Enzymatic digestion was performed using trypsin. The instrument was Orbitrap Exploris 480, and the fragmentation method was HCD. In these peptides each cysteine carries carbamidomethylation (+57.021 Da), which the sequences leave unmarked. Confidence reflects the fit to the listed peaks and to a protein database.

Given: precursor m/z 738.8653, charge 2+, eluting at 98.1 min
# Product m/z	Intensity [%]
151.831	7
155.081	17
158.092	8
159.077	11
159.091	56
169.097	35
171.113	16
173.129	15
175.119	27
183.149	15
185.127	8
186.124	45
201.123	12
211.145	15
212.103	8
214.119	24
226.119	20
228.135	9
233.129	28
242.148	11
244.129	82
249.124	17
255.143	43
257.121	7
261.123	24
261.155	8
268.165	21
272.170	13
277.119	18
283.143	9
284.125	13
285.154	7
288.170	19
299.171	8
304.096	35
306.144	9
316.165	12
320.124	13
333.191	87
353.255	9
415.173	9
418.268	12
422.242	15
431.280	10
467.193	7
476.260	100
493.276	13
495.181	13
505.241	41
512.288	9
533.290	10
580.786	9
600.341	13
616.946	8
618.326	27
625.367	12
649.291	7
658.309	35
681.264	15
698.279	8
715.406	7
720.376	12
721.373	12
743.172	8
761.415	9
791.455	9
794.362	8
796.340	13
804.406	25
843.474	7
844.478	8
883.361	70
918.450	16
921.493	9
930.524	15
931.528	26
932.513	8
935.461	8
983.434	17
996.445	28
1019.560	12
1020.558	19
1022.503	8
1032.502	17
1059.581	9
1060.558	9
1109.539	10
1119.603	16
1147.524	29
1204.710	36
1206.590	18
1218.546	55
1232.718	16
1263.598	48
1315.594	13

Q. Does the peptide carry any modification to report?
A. No reportable modification.

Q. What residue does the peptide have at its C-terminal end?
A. Arginine, symbol R.

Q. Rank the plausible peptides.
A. {"NVGPLISMEEMTR": "99%"}

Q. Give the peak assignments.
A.
mz,ion
175.119,y1
796.340,y6
883.361,y7
996.445,y8
1109.539,y9
1206.590,y10
1263.598,y11
214.119,b2
158.092,y1-17
186.124,a2
Likely interfering peptide: YPADNNWLGDWK, 2+, precursor 739.84. Ions: b2 261.123, y2 333.191, y4 505.241, y5 618.326, y6 804.406, y7 918.450, y9 1147.524